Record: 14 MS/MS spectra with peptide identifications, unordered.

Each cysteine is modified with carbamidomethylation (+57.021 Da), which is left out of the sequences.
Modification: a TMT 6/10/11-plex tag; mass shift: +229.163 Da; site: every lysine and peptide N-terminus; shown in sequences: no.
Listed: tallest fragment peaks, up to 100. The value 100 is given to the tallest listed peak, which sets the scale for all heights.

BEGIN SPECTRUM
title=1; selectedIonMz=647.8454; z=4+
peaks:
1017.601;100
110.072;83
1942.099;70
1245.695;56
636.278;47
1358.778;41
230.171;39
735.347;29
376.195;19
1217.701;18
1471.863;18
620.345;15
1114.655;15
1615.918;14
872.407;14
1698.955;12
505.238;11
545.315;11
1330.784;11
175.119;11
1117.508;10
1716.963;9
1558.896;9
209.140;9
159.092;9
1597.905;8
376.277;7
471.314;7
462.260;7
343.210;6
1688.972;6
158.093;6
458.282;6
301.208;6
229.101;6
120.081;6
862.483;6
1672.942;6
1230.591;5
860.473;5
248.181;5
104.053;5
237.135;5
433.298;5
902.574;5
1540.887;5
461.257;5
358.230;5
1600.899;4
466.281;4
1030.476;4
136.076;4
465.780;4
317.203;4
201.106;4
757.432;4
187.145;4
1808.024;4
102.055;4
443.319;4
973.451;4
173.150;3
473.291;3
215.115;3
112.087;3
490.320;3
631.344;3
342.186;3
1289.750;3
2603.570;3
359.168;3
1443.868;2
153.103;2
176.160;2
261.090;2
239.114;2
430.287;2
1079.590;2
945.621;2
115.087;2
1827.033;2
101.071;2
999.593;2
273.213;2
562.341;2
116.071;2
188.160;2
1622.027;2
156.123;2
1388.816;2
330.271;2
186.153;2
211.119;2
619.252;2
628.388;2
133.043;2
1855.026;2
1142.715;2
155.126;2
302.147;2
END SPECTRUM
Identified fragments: imm. E 102.055 | imm. M 104.053 | imm. H 110.072 | imm. R-NH3 112.087 | y1-NH3 158.093 | y1 175.119 | internal PM-CO 201.106 | internal HV-CO 209.140 | internal TH-CO 211.119 | y2-NH3 215.115 | internal PM 229.101 | whole tag 230.171 | internal HV 237.135 | internal TH 239.114 | internal ME 261.090 | y3-NH3 302.147 | b1 317.203 | internal PML 342.186 | y4-NH3 359.168 | y4 376.195 | b2 430.287 | internal DK 473.291 | y5 505.238 | b3 545.315 | y6-NH3 619.252 | y6 636.278 | y7 735.347 | y8 872.407 | b4 902.574 | y9 973.451 | b5-H2O 999.593 | b5 1017.601 | y10 1030.476 | b6 1114.655 | y11 1117.508 | a7 1217.701 | y12 1230.591 | b7 1245.695 | a8 1330.784 | b8 1358.778 | a9 1443.868 | b9 1471.863 | b10-H2O 1540.887 | b10 1558.896 | b11-H2O 1597.905 | b11 1615.918 | a12 1688.972 | b12-H2O 1698.955 | b12 1716.963
Proposed sequence: SLDKDPMLLSGTHVMEGSGR (99%)
Bond coverage: 17 of 19 | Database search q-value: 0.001 | Organism: Homo sapiens

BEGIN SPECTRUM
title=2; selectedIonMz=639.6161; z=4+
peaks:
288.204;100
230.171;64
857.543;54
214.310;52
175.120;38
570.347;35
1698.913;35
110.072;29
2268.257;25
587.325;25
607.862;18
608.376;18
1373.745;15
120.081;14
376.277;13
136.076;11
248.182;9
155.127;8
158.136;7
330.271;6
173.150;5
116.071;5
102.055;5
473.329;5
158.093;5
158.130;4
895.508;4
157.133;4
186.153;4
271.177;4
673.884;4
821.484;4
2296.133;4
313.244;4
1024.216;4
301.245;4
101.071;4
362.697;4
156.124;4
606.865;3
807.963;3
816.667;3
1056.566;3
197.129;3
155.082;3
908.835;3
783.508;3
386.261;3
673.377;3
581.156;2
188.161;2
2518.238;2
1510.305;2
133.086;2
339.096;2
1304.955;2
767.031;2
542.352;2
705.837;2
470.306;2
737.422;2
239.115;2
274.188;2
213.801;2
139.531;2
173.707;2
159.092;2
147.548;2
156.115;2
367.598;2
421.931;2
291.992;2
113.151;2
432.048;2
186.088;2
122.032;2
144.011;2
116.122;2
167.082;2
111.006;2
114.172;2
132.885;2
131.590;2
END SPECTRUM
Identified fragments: imm. E 102.055 | imm. H 110.072 | imm. Y 136.076 | y1-NH3 158.093 | y1 175.120 | whole tag 230.171 | y2-NH3 271.177 | y2 288.204 | b4++ 362.697 | internal DPK 570.347 | b3 587.325 | y5 857.543 | internal PLDPKD 895.508 | b7 1373.745 | b10 1698.913 | b13 2268.257
Proposed sequence: LEDHEYKPLDPKDIR (90%)
Bond coverage: 6 of 14 | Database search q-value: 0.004 | Organism: Homo sapiens

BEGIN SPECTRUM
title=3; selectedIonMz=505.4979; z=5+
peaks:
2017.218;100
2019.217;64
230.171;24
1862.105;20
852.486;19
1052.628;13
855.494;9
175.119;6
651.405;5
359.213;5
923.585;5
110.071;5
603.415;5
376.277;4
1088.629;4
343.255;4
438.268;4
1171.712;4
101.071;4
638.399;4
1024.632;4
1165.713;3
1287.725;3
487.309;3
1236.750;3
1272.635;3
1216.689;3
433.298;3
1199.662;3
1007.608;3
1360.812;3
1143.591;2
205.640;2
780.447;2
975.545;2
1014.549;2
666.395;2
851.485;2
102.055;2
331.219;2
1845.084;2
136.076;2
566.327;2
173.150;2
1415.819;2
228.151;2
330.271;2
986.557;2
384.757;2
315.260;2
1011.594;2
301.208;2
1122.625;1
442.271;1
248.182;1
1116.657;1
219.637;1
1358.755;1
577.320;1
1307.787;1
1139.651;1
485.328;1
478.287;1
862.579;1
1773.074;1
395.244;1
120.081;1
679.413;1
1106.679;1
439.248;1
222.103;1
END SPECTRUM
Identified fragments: imm. Q 101.071 | imm. E 102.055 | imm. H 110.071 | y1 175.119 | b2++ 219.637 | whole tag 230.171 | b1 301.208 | b2 438.268 | b3 566.327 | y3 603.415 | b4 923.585 | y6 975.545 | a5 1024.632 | b5 1052.628 | y7 1088.629 | b6 1165.713 | y8-NH3 1199.662 | y8 1216.689 | b7 1236.750 | y9 1287.725 | b8 1307.787 | y10 1358.755
Proposed sequence: AHQKELAAQLNEEAKR (99%)
Bond coverage: 12 of 15 | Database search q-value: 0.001 | Organism: Homo sapiens

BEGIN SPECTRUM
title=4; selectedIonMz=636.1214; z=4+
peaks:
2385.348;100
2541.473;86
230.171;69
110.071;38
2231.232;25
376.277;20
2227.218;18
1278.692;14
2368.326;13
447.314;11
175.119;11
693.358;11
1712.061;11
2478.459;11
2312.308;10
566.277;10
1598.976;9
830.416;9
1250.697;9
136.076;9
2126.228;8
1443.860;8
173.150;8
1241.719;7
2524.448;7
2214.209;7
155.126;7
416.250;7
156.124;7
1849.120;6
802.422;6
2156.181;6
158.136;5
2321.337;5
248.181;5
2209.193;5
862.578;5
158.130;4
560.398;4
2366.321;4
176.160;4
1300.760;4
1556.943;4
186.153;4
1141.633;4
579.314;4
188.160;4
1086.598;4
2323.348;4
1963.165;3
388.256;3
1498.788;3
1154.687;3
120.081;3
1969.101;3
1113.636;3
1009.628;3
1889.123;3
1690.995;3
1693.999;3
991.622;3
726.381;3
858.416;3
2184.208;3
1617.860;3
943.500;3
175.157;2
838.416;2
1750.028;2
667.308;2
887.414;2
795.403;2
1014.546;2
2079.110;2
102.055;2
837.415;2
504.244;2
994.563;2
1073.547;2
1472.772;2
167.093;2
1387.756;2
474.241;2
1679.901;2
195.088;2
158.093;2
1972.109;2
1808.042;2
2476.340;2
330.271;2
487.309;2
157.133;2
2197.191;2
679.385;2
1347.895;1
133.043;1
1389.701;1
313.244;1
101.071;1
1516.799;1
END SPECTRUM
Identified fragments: imm. E 102.055 | imm. H 110.071 | imm. Y 136.076 | whole tag 230.171 | y1 376.277 | a1 388.256 | b1 416.250 | y2-H2O 487.309 | b2 579.314 | b3 693.358 | a4 802.422 | b4 830.416 | y3 862.578 | b5 943.500 | y4 991.622 | y5 1154.687 | y6 1241.719 | b6 1300.760 | y7 1598.976 | b9 1679.901 | y8 1712.061 | y9 1849.120 | y10 1963.165 | y11 2126.228 | precursor 2541.473
Proposed sequence: WYNHIKSYEKEK (99%)
Bond coverage: 10 of 11 | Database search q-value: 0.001 | Organism: Homo sapiens

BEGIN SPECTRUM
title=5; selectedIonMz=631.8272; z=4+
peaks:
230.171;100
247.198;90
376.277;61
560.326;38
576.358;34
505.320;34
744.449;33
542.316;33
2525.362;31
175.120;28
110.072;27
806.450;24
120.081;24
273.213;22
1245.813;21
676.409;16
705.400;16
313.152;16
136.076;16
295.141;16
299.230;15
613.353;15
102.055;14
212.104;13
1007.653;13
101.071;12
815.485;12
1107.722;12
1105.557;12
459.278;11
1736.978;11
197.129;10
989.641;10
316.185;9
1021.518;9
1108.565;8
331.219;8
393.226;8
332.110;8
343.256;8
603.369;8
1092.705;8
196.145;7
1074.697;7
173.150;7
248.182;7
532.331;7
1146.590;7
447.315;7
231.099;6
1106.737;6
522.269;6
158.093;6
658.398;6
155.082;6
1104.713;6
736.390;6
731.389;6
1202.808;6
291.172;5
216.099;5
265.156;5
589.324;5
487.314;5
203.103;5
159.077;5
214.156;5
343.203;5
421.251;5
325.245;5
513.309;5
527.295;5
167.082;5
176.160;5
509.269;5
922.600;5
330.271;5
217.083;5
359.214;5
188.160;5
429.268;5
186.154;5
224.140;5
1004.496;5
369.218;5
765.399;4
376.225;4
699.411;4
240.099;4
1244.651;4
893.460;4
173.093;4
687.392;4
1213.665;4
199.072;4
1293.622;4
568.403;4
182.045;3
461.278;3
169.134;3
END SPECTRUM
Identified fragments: imm. Q 101.071 | imm. E 102.055 | whole tag 230.171 | internal PNT-H2O 295.141 | internal PNT 313.152 | internal TLT 316.185 | b1 331.219 | internal SED 332.110 | y1 376.277 | b2 459.278 | y2-H2O 487.314 | y2 505.320 | a3 532.331 | b3-H2O 542.316 | b3 560.326 | y3 576.358 | b4-H2O 613.353 | y4-H2O 687.392 | y4 705.400 | b5 744.449 | y5 806.450 | b6 815.485 | b9 1146.590 | y9-H2O 1213.665 | b10 1293.622
Proposed sequence: TQTAIASEDM[Oxidation]PNTLTEAEK (99%)
Bond coverage: 12 of 18 | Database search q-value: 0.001 | Organism: Homo sapiens

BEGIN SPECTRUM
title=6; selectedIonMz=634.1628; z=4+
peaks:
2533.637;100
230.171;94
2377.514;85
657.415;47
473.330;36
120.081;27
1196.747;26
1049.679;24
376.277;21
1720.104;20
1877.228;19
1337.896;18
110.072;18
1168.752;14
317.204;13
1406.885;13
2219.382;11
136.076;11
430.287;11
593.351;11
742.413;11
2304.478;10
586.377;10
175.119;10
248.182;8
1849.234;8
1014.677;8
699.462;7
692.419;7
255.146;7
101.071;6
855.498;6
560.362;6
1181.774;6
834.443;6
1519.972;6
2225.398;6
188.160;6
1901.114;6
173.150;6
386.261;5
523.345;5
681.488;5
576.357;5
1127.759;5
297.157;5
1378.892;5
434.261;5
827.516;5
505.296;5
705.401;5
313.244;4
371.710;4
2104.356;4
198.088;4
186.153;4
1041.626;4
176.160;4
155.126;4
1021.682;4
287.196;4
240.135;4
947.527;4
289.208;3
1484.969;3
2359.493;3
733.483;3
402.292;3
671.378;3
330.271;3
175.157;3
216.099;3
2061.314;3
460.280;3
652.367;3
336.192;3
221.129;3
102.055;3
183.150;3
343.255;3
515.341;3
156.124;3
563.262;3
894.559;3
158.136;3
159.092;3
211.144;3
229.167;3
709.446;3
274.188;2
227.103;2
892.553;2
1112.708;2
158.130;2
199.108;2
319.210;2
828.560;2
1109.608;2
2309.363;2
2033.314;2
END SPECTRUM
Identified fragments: imm. F 120.081 | imm. Y 136.076 | whole tag 230.171 | a1 289.208 | b1 317.204 | y1 376.277 | a2 402.292 | b2 430.287 | y2 473.330 | y3 560.362 | b3 593.351 | y4 657.415 | internal PLLK 681.488 | b4 692.419 | internal IYVK 733.483 | y5 1014.677 | a5 1021.682 | b5 1049.679 | y6 1127.759 | a6 1168.752 | b6 1196.747 | y8 1337.896 | a8 1378.892 | b8 1406.885 | y9 1484.969 | b9 1519.972 | a10 1849.234 | b10 1877.228 | a12 2033.314 | b12 2061.314 | y12 2104.356 | precursor 2533.637
Proposed sequence: SIYVKFPLLKPSPK (99%)
Bond coverage: 12 of 13 | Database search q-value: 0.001 | Organism: Homo sapiens

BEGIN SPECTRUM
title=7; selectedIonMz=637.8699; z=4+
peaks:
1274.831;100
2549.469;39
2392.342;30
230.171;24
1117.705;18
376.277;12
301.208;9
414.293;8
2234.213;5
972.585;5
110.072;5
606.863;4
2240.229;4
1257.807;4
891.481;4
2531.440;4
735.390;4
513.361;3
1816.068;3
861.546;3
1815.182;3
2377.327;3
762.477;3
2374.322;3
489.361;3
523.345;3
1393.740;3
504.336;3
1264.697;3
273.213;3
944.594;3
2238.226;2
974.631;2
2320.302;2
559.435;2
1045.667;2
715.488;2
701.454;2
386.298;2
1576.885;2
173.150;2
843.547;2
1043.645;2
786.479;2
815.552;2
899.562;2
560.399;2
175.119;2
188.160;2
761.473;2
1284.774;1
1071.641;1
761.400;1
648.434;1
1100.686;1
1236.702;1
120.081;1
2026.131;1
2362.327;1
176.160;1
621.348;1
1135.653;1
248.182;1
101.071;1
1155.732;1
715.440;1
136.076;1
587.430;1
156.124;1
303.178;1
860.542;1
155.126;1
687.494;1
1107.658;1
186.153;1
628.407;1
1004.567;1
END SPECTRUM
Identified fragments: imm. Q 101.071 | imm. F 120.081 | imm. Y 136.076 | whole tag 230.171 | y1 376.277 | y2 523.345 | a1 559.435 | b1 587.430 | a2 687.494 | b2 715.488 | b8++ 761.400 | a3 815.552 | b3 843.547 | a4 944.594 | b4 972.585 | b10-H2O++ 1004.567 | a5 1107.658 | b5 1135.653 | y5 1155.732 | a6 1236.702 | b6 1264.697 | y6 1284.774 | b7 1393.740 | y8 1576.885 | b10 2026.131
Proposed sequence: KQQEYEEQFKFK (90%)
Bond coverage: 10 of 11 | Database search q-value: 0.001 | Organism: Homo sapiens

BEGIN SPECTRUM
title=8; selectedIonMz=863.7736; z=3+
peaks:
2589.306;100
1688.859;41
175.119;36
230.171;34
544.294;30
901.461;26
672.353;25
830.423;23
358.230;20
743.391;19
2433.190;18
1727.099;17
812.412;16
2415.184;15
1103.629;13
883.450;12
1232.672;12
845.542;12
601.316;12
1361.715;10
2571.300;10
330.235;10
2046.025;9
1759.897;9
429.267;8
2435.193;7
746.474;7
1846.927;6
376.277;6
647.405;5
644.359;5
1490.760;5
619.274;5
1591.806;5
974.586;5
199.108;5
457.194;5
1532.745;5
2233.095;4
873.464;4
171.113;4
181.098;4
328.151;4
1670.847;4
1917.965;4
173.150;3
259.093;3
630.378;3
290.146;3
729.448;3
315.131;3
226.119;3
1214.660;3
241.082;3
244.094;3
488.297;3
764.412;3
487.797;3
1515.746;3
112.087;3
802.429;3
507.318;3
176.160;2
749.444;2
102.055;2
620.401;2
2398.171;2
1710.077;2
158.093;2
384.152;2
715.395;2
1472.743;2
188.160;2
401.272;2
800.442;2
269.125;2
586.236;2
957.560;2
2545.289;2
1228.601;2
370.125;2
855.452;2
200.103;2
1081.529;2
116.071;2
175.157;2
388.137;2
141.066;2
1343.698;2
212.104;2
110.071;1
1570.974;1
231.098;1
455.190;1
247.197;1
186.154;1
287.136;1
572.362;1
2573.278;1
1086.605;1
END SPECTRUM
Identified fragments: imm. E 102.055 | imm. R-NH3 112.087 | y1-NH3 158.093 | internal PT-CO 171.113 | y1 175.119 | internal PT-H2O 181.098 | internal PT 199.108 | internal GAA 200.103 | whole tag 230.171 | internal TE 231.098 | internal EE-H2O 241.082 | internal ADG 244.094 | internal EE 259.093 | internal GAAS 287.136 | y2 290.146 | internal ADGA 315.131 | internal PTE 328.151 | a1 330.235 | b1 358.230 | internal EEE-H2O 370.125 | internal EEE 388.137 | a2 401.272 | b2 429.267 | internal PTEE 457.194 | y6++ 487.797 | y6++ 13C 488.297 | b3 544.294 | internal VKD 572.362 | internal PTEEE 586.236 | b4 601.316 | y3-NH3 630.378 | a5 644.359 | y3 647.405 | b5 672.353 | a6 715.395 | y4-NH3 729.448 | b6 743.391 | y4 746.474 | a7 802.429 | b7-H2O 812.412 | b7 830.423 | y5 845.542 | a8 873.464 | b8-H2O 883.450 | b8 901.461 | y6-NH3 957.560 | y6 974.586 | y7-NH3 1086.605 | y7 1103.629 | y8-H2O 1214.660 | b11 1228.601 | y8 1232.672 | y9-H2O 1343.698 | y9 1361.715 | y10-H2O 1472.743 | y10 1490.760 | y11 1591.806 | y12-H2O 1670.847 | y12 1688.859 | y13 1759.897 | y14 1846.927 | y15 1917.965 | y17 2046.025 | b19-NH3 2398.171 | b19 2415.184 | precursor 2589.306
Proposed sequence: QADGAASAPTEEEEEVVKDR (99%)
Bond coverage: 19 of 19 | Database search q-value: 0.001 | Organism: Homo sapiens

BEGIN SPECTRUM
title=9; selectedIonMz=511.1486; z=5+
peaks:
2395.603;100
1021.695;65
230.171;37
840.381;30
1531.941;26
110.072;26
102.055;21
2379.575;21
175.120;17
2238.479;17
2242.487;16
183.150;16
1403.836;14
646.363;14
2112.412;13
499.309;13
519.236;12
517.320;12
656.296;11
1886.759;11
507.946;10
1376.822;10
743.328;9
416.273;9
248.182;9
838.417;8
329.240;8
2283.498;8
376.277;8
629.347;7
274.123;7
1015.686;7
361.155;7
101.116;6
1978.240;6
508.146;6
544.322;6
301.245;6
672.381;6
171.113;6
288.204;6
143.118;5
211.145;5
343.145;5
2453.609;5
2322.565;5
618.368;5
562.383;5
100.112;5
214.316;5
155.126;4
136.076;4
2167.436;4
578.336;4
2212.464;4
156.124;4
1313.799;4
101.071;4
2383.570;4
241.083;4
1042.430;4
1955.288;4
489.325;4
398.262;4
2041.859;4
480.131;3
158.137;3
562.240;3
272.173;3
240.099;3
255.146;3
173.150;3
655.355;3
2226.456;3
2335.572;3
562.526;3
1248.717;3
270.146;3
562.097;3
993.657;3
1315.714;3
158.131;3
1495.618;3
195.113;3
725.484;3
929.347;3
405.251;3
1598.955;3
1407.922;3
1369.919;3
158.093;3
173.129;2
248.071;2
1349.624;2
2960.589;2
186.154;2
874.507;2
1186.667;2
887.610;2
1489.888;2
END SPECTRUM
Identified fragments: imm. Q 101.071 | y1-NH3 158.093 | y1 175.120 | whole tag 230.171 | y2-NH3 255.146 | y2 272.173 | b6 1369.919 | y8 1407.922
Proposed sequence: ISKKPQVPKKPR (90%)
Bond coverage: 4 of 11 | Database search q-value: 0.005 | Organism: Homo sapiens

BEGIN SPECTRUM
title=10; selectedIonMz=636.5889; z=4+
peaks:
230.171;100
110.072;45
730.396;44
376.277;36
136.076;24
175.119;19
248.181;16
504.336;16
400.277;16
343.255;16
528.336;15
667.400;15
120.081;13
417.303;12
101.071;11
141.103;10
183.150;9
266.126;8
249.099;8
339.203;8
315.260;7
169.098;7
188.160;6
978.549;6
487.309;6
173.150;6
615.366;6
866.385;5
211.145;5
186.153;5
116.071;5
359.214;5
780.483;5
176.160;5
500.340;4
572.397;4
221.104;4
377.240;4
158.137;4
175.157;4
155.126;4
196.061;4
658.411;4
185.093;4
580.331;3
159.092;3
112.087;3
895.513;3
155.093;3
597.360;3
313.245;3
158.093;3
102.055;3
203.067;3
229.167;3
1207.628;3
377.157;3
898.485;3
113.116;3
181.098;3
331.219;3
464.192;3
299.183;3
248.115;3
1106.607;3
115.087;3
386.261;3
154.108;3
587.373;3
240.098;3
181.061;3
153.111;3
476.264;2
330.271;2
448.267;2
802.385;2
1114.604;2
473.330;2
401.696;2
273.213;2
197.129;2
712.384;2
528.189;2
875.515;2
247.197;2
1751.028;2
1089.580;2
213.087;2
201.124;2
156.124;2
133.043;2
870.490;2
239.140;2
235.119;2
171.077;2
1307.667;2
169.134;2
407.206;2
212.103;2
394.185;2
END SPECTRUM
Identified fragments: imm. Q 101.071 | imm. H 110.072 | imm. Y 136.076 | whole tag 230.171 | a1 315.260 | internal PLQ 339.203 | b1 343.255 | y1 376.277 | internal QHQ 394.185 | b2 400.277 | internal PLQH 476.264 | y2-NH3 487.309 | a3 500.340 | y2 504.336 | internal HQM[Oxidation]D 528.189 | b3 528.336 | a4 587.373 | b4-H2O 597.360 | b4 615.366 | y3 667.400 | b5-H2O 712.384 | b5 730.396 | y4 780.483 | a7 870.490 | y5 895.513 | b7 898.485 | y6-CH4SO 978.549 | y7-CH4SO 1106.607 | y8 1307.667
Proposed sequence: LGQSDPAPLQHQM[Oxidation]DIYQK (99%)
Bond coverage: 12 of 17 | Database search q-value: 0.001 | Organism: Homo sapiens

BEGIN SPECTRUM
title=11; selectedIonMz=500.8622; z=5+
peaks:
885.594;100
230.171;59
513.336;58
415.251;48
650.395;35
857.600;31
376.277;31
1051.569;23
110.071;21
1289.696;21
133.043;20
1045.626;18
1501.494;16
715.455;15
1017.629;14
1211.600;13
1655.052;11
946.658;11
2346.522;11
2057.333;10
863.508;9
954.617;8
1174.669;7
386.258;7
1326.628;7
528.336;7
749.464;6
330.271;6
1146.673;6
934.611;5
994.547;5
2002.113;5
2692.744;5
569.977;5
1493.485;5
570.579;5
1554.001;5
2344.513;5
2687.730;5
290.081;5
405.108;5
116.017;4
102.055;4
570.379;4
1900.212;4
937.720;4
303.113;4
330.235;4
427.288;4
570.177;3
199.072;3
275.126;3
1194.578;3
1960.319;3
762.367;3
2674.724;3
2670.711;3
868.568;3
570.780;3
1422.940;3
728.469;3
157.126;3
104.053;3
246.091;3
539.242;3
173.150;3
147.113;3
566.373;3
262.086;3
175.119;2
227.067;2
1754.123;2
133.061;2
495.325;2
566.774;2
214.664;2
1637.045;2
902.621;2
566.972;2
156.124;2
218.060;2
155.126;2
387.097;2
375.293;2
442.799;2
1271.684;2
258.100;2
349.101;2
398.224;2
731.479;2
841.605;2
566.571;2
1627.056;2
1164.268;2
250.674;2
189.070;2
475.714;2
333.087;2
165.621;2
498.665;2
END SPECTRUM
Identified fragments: imm. E 102.055 | imm. M 104.053 | imm. H 110.071 | imm. C(cam) 133.043 | internal GM 189.070 | internal CG 218.060 | whole tag 230.171 | internal MN 246.091 | internal CE-CO 262.086 | internal HH 275.126 | internal CE 290.081 | internal GMN 303.113 | a1 330.235 | internal DCG 333.087 | internal CGM 349.101 | y1 376.277 | internal CED-H2O 387.097 | b2-NH3 398.224 | internal CED 405.108 | b2 415.251 | y2-H2O 495.325 | y2 513.336 | b3 528.336 | y11+++ 539.242 | y3 650.395 | y4 749.464 | internal KCED 762.367 | a4 857.600 | y5 863.508 | b4-NH3 868.568 | b4 885.594 | y6 994.547 | a5 1017.629 | b5 1045.626 | y7 1051.569 | a6 1146.673 | b6 1174.669 | y8-NH3 1194.578 | y8 1211.600 | b7-H2O 1271.684 | b7 1289.696 | y9 1326.628
Proposed sequence: QGLKCEDCGMNVHHK (99%)
Bond coverage: 13 of 14 | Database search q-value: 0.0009 | Organism: Homo sapiens

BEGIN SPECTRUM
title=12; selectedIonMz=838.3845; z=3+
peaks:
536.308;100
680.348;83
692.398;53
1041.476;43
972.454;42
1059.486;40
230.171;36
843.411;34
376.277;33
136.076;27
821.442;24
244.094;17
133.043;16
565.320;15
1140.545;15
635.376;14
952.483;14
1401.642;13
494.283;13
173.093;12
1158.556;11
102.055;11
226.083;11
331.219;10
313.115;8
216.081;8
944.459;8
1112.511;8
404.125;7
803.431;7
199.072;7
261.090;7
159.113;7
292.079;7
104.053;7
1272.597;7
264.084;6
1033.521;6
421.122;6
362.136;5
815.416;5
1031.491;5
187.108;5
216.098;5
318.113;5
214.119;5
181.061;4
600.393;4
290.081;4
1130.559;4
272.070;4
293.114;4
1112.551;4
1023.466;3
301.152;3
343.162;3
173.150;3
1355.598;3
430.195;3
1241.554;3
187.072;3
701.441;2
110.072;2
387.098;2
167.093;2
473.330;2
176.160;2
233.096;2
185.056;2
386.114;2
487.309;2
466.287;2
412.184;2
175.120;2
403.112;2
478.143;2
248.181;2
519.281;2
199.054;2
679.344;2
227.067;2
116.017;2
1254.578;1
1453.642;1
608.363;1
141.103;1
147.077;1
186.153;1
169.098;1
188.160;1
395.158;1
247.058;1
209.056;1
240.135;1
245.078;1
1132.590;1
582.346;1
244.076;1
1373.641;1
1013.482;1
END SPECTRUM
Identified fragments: imm. E 102.055 | imm. M 104.053 | imm. C(cam) 133.043 | imm. Y 136.076 | internal SV-CO 159.113 | internal SV-H2O 169.098 | internal AD 187.072 | internal SV 187.108 | internal VN 214.119 | internal NE-CO 216.098 | internal NE-H2O 226.083 | whole tag 230.171 | internal ME-CO 233.096 | internal NE 244.094 | internal ME 261.090 | internal CM-CO 264.084 | internal EC-H2O 272.070 | internal EC 290.081 | internal CM 292.079 | internal YE 293.114 | internal SVN 301.152 | internal MEG 318.113 | b1 331.219 | internal VNE 343.162 | y1 376.277 | internal NEC-H2O 386.114 | internal ECM-H2O 403.112 | internal NEC 404.125 | internal ECM 421.122 | internal ESVN 430.195 | a2 466.287 | internal CMEG 478.143 | b2 494.283 | y2-NH3 519.281 | y2 536.308 | b3 565.320 | y3 635.376 | b4 680.348 | y4 692.398 | y5-H2O 803.431 | a5 815.416 | y5 821.442 | b5 843.411 | a6 944.459 | y6 952.483 | b6 972.454 | a7 1031.491 | b7-H2O 1041.476 | b7 1059.486 | y7 1112.511 | a8 1130.559 | b8-H2O 1140.545 | b8 1158.556 | y8 1241.554 | b9-H2O 1254.578 | b9 1272.597 | y9 1355.598 | a10 1373.641 | b10 1401.642
Proposed sequence: TYADYESVNECMEGVCK (99%)
Bond coverage: 16 of 16 | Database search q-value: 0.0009 | Organism: Homo sapiens

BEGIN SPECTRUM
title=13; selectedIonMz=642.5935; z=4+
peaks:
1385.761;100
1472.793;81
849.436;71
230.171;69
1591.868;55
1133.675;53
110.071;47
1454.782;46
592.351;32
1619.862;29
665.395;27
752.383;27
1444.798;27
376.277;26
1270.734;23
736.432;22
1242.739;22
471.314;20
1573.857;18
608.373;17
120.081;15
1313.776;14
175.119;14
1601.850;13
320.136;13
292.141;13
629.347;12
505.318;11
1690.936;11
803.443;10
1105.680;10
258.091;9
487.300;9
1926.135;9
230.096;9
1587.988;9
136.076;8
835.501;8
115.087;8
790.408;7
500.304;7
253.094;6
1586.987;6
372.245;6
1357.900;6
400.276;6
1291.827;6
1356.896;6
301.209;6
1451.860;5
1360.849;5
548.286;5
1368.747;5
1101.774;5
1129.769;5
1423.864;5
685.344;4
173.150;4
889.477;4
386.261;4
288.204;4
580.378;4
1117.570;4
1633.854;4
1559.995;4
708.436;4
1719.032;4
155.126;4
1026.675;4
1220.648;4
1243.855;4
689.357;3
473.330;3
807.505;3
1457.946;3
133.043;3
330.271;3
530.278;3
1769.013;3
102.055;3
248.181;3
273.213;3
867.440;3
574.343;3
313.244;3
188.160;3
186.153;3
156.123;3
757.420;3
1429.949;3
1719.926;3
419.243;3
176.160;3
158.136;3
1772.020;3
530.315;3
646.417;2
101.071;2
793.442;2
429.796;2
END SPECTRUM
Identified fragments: imm. Q 101.071 | imm. E 102.055 | imm. H 110.071 | imm. F 120.081 | imm. C(cam) 133.043 | internal PC-CO 230.096 | whole tag 230.171 | internal HD 253.094 | internal PC 258.091 | a1 273.213 | b1 301.209 | b2 372.245 | y1 376.277 | b3 500.304 | y2 505.318 | y7++ 548.286 | y3-H2O 574.343 | y3 592.351 | b4 629.347 | y4 752.383 | internal FKHD 757.420 | y5 849.436 | a6 1105.680 | b6 1133.675 | a7 1242.739 | b7 1270.734 | b8 1385.761 | a9 1444.798 | b9-H2O 1454.782 | b9 1472.793 | a10 1591.868 | b10-H2O 1601.850 | b10 1619.862
Proposed sequence: AAQEFKHDSFVPCSEK (99%)
Bond coverage: 14 of 15 | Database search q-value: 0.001 | Organism: Homo sapiens

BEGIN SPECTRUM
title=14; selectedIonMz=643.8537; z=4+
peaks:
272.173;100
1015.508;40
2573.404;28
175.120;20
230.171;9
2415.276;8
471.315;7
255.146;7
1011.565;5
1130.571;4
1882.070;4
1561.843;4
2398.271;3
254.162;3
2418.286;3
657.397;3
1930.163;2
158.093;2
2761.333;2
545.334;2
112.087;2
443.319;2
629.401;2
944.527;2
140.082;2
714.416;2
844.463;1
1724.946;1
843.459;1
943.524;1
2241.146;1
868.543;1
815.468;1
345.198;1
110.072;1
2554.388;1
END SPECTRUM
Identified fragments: imm. H 110.072 | imm. R-NH3 112.087 | y1-NH3 158.093 | y1 175.120 | whole tag 230.171 | b1 345.198 | b5 1011.565 | y12 1561.843 | b11 1882.070 | b16 2398.271
Proposed sequence: DKGHDGVKELDSLNSDR (90%)
Bond coverage: 4 of 16 | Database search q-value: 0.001 | Organism: Homo sapiens

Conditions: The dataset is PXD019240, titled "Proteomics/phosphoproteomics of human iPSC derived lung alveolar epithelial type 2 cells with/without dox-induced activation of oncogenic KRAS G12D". The sample was taken from Homo sapiens. Protease used: trypsin. Recorded on Q Exactive HF-X. Where isotope peaks gave a fragment's charge, it was converted to its singly charged m/z.